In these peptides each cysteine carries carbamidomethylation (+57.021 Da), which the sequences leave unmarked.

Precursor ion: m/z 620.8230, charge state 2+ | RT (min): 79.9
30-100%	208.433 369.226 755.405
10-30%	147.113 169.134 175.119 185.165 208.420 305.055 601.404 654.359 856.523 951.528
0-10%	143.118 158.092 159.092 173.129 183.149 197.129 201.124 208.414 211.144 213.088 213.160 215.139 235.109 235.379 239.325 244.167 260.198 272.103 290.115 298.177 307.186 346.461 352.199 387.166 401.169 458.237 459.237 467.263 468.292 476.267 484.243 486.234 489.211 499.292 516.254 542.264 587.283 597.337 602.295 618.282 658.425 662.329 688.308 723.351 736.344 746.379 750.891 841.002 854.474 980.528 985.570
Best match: [Formyl]-FNPVTGEVPPR (good)
Modified residues: formylation on the N-terminus
Elemental formula: C56H85N15O17
Precursor mass error: +5.4 ppm
Intensity explained: 37%
Ion assignments: 158.092 (y1-17), 175.119 (y1), 272.103 (b2-18), 290.115 (b2), 298.177 (internal-PVT), 352.199 (y3-17), 369.226 (y3), 387.166 (b3), 458.237 (a4), 467.263 (y9-18(2+)), 468.292 (y4), 476.267 (y9(2+)), 484.243 (internal-PVTGE), 486.234 (b4), 587.283 (b5), 597.337 (y5), 654.359 (y6), 755.405 (y7), 854.474 (y8), 951.528 (y9)

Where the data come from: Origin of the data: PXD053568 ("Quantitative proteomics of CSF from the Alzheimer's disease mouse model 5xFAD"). Sampled organism(s): Mus musculus. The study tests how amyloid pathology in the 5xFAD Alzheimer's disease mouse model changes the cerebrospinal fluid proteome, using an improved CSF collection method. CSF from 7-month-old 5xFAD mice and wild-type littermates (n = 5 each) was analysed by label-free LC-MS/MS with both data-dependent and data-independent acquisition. Recorded for this sample: material: cerebrospinal fluid. enzyme=trypsin. Instrument and fragmentation method: Q Exactive HF, HCD.